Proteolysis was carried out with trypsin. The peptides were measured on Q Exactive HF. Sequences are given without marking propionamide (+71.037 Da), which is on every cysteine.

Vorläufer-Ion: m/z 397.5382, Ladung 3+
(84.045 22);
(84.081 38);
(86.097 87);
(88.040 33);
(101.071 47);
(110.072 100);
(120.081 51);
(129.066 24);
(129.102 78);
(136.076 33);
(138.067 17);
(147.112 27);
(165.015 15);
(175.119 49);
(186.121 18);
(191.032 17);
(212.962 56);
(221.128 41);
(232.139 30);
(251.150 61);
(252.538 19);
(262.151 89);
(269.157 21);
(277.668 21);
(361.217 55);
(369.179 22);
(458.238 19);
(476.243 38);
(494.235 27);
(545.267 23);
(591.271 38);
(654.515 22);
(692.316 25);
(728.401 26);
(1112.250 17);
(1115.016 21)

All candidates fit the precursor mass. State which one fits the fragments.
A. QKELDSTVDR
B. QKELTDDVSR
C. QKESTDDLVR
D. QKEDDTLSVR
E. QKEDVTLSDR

The answer is B.

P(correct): 99%
Peak annotations: 175.12 is y1, 262.15 is y2, 361.22 is y3, 476.24 is y4, 591.27 is y5, 692.32 is y6, 458.24 is y4-H2O, 120.08 is b2-H2O(2+), 369.18 is b3-NH3, 101.07 is a1, 84.05 is Imm-E-H2O, 84.08 is Imm-K-NH3, 86.10 is Imm-L/I, 88.04 is Imm-D